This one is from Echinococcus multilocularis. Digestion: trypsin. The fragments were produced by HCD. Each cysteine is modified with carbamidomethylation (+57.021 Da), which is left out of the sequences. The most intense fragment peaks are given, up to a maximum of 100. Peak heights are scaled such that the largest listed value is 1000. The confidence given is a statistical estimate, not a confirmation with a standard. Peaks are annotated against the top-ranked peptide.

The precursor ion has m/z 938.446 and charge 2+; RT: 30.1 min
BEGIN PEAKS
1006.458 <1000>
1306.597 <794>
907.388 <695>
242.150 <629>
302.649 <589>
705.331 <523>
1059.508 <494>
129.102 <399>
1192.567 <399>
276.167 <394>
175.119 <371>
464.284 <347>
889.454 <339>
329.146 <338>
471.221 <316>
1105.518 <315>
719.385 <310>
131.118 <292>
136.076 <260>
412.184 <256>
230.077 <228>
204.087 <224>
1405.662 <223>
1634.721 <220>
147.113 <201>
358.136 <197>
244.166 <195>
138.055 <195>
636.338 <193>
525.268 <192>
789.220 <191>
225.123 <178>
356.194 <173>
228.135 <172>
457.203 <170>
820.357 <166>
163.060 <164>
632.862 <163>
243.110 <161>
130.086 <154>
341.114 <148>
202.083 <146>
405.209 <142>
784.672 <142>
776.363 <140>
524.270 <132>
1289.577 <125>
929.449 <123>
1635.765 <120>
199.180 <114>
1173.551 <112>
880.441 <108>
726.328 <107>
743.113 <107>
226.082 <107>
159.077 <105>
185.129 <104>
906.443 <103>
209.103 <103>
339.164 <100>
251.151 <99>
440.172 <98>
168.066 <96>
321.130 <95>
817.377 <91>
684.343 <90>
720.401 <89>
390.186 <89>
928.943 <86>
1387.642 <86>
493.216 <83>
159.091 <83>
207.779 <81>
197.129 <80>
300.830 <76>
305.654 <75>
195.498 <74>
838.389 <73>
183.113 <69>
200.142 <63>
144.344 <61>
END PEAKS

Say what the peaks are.
y1 +R 175.119, y2 +T 276.167, y3 +E 405.209, y5 +NW 705.331, y6 +D 820.357, y7 +S 907.388, y8 +V 1006.458, y9 +V 1105.518, y10 +S 1192.567, y11 +N 1306.597, y12 +V 1405.662, y14 +ND 1634.721, b2 +IQ 242.150, b3 +N 356.194, b4 +D 471.221, b6 +VN 684.343, y11-NH3 1289.577, y12-H2O 1387.642, b2-NH3 225.123, b3-NH3 339.164, precursor-H2O^2 929.449, NS internal 202.083, ND internal 230.077, QN internal 243.110, NDV internal 329.146, QND internal 358.136, QNDV internal 457.203, imm. W 159.091

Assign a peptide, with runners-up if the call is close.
{"IQNDVNSVVSDNWETR": "99%"}

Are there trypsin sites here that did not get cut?
None were missed.

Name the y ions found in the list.
y1, y2, y3, y5, y6, y7, y8, y9, y10, y11, y12 and y14.

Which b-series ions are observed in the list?
b2, b3, b4 and b6.